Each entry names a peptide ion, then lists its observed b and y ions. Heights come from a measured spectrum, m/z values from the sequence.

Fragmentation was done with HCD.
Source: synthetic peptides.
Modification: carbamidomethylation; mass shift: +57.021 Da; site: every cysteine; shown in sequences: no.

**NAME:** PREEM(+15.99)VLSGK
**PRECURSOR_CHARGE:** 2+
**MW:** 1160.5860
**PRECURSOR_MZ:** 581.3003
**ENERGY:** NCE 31
147.113 45 (y1) / 204.134 65 (y2) / 254.161 5 (b2) / 291.166 100 (y3) / 330.145 18 (b5^2) / 379.679 12 (b6^2) /
404.250 20 (y4) / 479.737 6 (b8^2) / 512.246 12 (b4) / 650.354 4 (y6) / 659.282 20 (b5) / 758.350 50 (b6) /
871.434 65 (b7) / 908.439 4 (y8) / 958.466 27 (b8) / 1015.488 29 (b9)

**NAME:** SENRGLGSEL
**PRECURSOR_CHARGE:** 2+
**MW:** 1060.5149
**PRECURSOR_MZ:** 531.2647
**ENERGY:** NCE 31
132.102 58 (y1) / 217.082 75 (b2) / 261.145 9 (y2) / 348.177 2 (y3) / 357.680 3 (b7^2) / 401.196 5 (b8^2) /
465.717 3 (b9^2) / 487.226 14 (b4) / 544.247 9 (b5) / 657.331 57 (b6) / 714.353 65 (b7) / 731.405 4 (y7) /
801.385 70 (b8) / 845.448 34 (y8) / 930.428 100 (b9)

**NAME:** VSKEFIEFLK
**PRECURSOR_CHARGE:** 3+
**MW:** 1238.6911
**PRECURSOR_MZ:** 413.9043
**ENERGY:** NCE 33
147.113 100 (y1) / 187.108 9 (b2) / 204.136 4 (y3^2) / 260.197 91 (y2) / 296.160 2 (b5^2) / 315.203 7 (b3) /
407.265 75 (y3) / 444.245 16 (b4) / 527.303 19 (y8^2) / 536.308 86 (y4) / 570.819 20 (y9^2) / 591.314 31 (b5) /
649.392 29 (y5) / 704.398 4 (b6) / 796.460 42 (y6) / 833.440 2 (b7) / 925.503 74 (y7)

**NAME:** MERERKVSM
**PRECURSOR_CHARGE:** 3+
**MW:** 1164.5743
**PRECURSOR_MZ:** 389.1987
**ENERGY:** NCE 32
150.058 91 (y1) / 237.090 26 (y2) / 261.090 8 (b2) / 351.671 17 (b5^2) / 415.719 98 (b6^2) / 453.253 10 (y7^2) /
464.254 4 (y4) / 465.253 22 (b7^2) / 508.769 27 (b8^2) / 517.774 100 (y8^2) / 546.234 7 (b4) / 702.335 9 (b5) /
830.430 2 (b6)

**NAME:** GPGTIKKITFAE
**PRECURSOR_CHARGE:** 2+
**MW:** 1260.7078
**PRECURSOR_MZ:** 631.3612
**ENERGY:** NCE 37
148.060 92 (y1) / 155.081 100 (b2) / 212.103 48 (b3) / 219.098 92 (y2) / 313.151 48 (b4) / 341.716 3 (b7^2) /
366.166 14 (y3) / 426.235 28 (b5) / 448.782 13 (b9^2) / 467.214 5 (y4) / 475.289 11 (y8^2) / 522.316 13 (b10^2) /
525.813 8 (y9^2) / 554.330 20 (b6) / 557.835 14 (b11^2) / 602.850 15 (y11^2) / 682.425 34 (b7) / 708.393 30 (y6) /
795.509 37 (b8) / 836.488 42 (y7) / 896.556 33 (b9) / 949.572 24 (y8) / 1043.625 13 (b10) / 1050.619 5 (y9) /
1107.641 17 (y10) / 1114.662 8 (b11)

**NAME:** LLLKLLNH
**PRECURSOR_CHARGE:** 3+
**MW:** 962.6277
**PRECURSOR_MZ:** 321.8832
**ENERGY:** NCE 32
156.077 100 (y1) / 227.175 21 (b2) / 270.120 75 (y2) / 312.695 13 (y5^2) / 369.237 7 (y6^2) / 383.204 33 (y3) /
468.354 9 (b4) / 496.288 47 (y4) / 624.383 31 (y5) / 737.467 5 (y6)

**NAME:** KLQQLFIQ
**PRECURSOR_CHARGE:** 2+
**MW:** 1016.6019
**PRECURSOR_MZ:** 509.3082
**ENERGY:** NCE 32
147.076 100 (y1) / 242.186 2 (b2) / 249.655 2 (b4^2) / 260.160 26 (y2) / 306.197 3 (b5^2) / 370.245 4 (b3) /
407.229 3 (y3) / 498.303 13 (b4) / 611.388 29 (b5) / 758.456 43 (b6) / 871.540 15 (b7)

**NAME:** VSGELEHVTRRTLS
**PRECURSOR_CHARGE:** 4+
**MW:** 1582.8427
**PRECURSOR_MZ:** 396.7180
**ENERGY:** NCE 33
106.050 5 (y1) / 110.071 8 (imm. H) / 187.108 5 (b2) / 323.858 3 (y8^3) / 367.219 4 (y6^2) / 404.567 5 (y10^3) /
416.754 10 (y7^2) / 466.588 4 (y12^3) / 476.283 5 (y4) / 485.283 51 (y8^2) / 495.599 2 (y13^3) / 549.804 63 (y9^2) /
606.346 100 (y10^2) / 632.841 3 (b11^2) / 670.868 40 (y11^2) / 699.378 55 (y12^2)

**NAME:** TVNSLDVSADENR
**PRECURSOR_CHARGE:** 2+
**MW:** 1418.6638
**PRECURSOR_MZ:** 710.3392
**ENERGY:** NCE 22
175.119 2 (y1) / 201.123 34 (b2) / 289.162 5 (y2) / 315.166 23 (b3) / 402.198 15 (b4) / 418.204 5 (y3) /
509.744 3 (y9^2) / 515.282 14 (b5) / 533.231 13 (y4) / 553.260 1 (y10^2) / 604.269 22 (y5) / 610.281 52 (y11^2) /
630.309 15 (b6) / 659.815 3 (y12^2) / 691.301 87 (y6) / 729.378 11 (b7) / 790.369 33 (y7) / 816.410 4 (b8) /
905.396 100 (y8) / 1002.474 2 (b10) / 1018.480 26 (y9) / 1105.512 26 (y10) / 1219.555 61 (y11)